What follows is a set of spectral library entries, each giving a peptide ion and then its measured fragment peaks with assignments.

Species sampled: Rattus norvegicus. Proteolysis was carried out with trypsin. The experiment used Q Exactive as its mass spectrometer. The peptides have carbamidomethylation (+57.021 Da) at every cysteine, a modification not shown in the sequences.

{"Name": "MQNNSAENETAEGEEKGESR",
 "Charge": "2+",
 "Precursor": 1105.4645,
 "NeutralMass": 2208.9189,
 "ions": {"149.074": 28,"175.118": [27, "y1"],"229.092": [22, "internal-NN"],"243.078": [21, "b2-NH3"],"260.106": [73, "b2"],"262.152": [85, "y2"],"374.148": [24, "b3"],"448.214": [100, "y4"],"488.189": [21, "b4"],"575.222": [20, "b5"],"576.309": [51, "y5"],"705.346": [46, "y6"],"706.362": 18,"891.424": [82, "y8"],"892.410": 40,"1020.464": [59, "y9"],"1021.450": 33,"1091.508": [61, "y10"],"1096.967": [25, "precursor-NH3++"],"1097.455": 38,"1192.545": [81, "y11"],"1193.525": 40,"1321.585": [32, "y12"],"1435.643": [56, "y13"],"1436.616": 55,"1437.658": 21,"1547.647": [15, "y14-NH3"],"1564.661": [48, "y14"],"1566.709": 14,"1635.690": [41, "y15"],"1722.729": [18, "y16"],"1723.747": 24,"1950.858": [16, "y18"]}}
Match probability: 0.99

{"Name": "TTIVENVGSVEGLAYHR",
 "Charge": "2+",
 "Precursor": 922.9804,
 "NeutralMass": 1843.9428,
 "ions": {"120.080": 20,"129.103": 20,"136.075": [31, "imm. Y"],"147.113": 15,"175.119": [35, "y1"],"185.093": [15, "b2-H2O"],"185.165": 10,"186.125": 11,"197.130": 12,"201.122": [14, "internal-VE-CO"],"203.101": [25, "b2"],"229.117": [16, "internal-VE"],"297.157": 21,"298.178": [48, "b3-H2O"],"303.176": 10,"312.181": [9, "y2"],"316.188": [20, "b3"],"343.160": [10, "internal-VEN"],"360.197": 10,"415.258": [12, "b4"],"475.233": [9, "y3"],"546.275": [12, "y4"],"650.325": 8,"658.344": [9, "b6"],"716.390": [27, "y6"],"757.400": [9, "b7"],"791.367": 10,"845.439": [23, "y7"],"858.436": 11,"944.487": [12, "y8"],"990.463": 10,"1031.528": [16, "y9"],"1070.510": 41,"1088.542": [100, "y10"],"1187.608": [25, "y11"],"1233.597": 18,"1301.640": [33, "y12"],"1302.661": 17,"1413.665": [8, "y13-NH3"],"1430.707": [34, "y13"],"1431.683": 15,"1529.772": [14, "y14"],"1530.808": 10}}
Match probability: 0.99

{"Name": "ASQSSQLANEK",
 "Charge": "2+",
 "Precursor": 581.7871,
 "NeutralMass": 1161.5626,
 "ions": {"129.102": [100, "y1-H2O"],"130.087": [22, "y1-NH3"],"131.081": [26, "a2"],"136.075": 33,"143.118": 23,"147.113": [55, "y1"],"158.092": 17,"159.076": [27, "b2"],"173.128": 20,"175.118": 55,"198.089": [18, "internal-SQ-H2O"],"199.070": 16,"201.125": 12,"216.097": [42, "internal-SQ"],"217.082": 21,"230.149": 18,"237.123": 22,"240.135": 13,"246.181": 21,"258.143": [20, "y2-H2O"],"265.117": 33,"269.126": [15, "b3-H2O"],"276.155": [18, "y2"],"303.214": 64,"317.217": 25,"336.157": 73,"367.197": 13,"373.170": [17, "y3-NH3"],"390.199": [51, "y3"],"444.207": [14, "y4-NH3"],"461.237": [52, "y4"],"515.292": 57,"574.320": [41, "y5"],"760.333": 14,"789.402": [48, "y7"],"832.411": 13,"833.415": 14,"876.440": [92, "y8"],"987.480": [14, "y9-NH3"]}}
Match probability: 0.99

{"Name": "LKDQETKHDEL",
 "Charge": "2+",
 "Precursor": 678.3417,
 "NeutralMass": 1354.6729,
 "ions": {"129.102": 100,"136.076": 12,"147.113": 5,"175.118": 5,"217.082": 4,"226.119": 4,"231.123": 5,"242.185": [13, "b2"],"243.132": [5, "y2-H2O"],"244.091": 4,"245.075": 7,"253.092": 9,"272.124": 4,"315.201": 20,"357.213": [10, "b3"],"373.138": [3, "internal-DQE"],"474.183": [3, "internal-DQET"],"478.267": 5,"513.235": [20, "y4"],"612.789": [5, "b10++"],"621.799": [10, "y10++"],"641.330": [4, "y5"],"721.327": 8,"742.363": [7, "y6"],"843.466": [4, "b7"],"854.372": 7,"871.425": [5, "y7"],"891.438": 4,"962.486": 3,"982.443": [6, "y8-NH3"],"983.406": 8,"999.483": [4, "y8"],"1096.497": [4, "y9-H2O"],"1097.467": [3, "y9-NH3"],"1114.489": [22, "y9"],"1115.516": 9}}
Match probability: 0.99